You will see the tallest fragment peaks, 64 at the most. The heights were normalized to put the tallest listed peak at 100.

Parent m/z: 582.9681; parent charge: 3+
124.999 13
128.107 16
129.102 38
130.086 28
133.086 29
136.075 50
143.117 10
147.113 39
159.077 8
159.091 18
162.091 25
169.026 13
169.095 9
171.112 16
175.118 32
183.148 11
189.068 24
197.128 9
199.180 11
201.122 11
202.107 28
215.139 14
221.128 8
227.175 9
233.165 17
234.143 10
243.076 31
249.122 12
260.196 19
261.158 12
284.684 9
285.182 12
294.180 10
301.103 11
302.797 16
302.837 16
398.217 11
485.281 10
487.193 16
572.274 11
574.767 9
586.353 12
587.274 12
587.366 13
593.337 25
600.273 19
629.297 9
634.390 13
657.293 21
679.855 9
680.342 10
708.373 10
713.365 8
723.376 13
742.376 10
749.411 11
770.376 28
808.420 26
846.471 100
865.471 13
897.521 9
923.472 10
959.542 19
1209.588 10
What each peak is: 147.113 [y1] | 260.196 [y2] | 634.390 [y5] | 749.411 [y6] | 846.471 [y7] | 959.542 [y8] | 679.855 [y11++] | 723.376 [y12++] | 808.420 [y14++] | 189.068 [b2] | 129.102 [y1-H2O] | 130.086 [y1-NH3] | 398.217 [internal FHI] | 487.193 [internal SDFH]
Matches: {"MGLSDFHIPDNLFLK": "99%"}
Modifications: none; Chemical formula: C81H123N19O22S; Precursor error: +0.8 ppm; Matched intensity: 33%; Bonds covered: 10 of 14; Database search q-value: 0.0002; Protein: Apolipoprotein B-100 (Apob, E9Q414); Residues: 1266-1280; Stretches of unproven order: D5-H7, N11-F13

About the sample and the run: The origin of the sample is Mus musculus. Sample conditions: strain: C57BL/6; material: jejunum enterocytes. Proteins were proteolysed with trypsin. Fragmented by HCD.